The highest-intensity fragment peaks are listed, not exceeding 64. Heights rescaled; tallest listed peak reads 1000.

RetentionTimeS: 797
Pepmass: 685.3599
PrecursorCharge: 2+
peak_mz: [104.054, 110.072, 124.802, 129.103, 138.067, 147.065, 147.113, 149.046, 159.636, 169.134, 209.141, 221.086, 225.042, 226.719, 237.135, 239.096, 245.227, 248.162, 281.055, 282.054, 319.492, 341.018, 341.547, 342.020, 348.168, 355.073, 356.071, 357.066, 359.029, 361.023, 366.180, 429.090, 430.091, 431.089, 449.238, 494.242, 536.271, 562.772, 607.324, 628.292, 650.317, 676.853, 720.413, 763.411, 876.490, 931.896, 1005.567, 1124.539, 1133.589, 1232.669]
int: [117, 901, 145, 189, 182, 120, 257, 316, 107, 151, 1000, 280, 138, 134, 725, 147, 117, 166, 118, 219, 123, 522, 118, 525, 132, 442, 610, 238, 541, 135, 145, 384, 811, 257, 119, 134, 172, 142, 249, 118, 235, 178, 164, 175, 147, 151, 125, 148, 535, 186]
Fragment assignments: y1 147.11; y2 248.16; y4 449.24; y5 536.27; y6 650.32; y7 763.41; y8 876.49; y10 1133.59; y11 1232.67; b2 237.14; b3 366.18; b4 494.24; b5 607.32; b6 720.41; y1-H2O 129.10; b3-H2O 348.17; a2 209.14; parent-NH3^2+ 676.85; H immonium 110.07
Shortlist:
1) HVEQLLNSSNTK (prob. 0.99)
Molecular formula: C57H96N18O21
Calculated mass: 1368.6997 Da
Error: +4.0 ppm
Explained intensity: 43%
Bonds covered: 10 of 11
Precursor neutral mass: 1368.705 Da
Order taken from the database: S9-N10

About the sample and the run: Source organism: Saccharomyces cerevisiae. Experimental condition: material: mitochondria; genotype: wild type; method: Orbitrap Exploris 480, DDA positive mode. For digestion, trypsin was used. The experiment used HCD for fragmentation.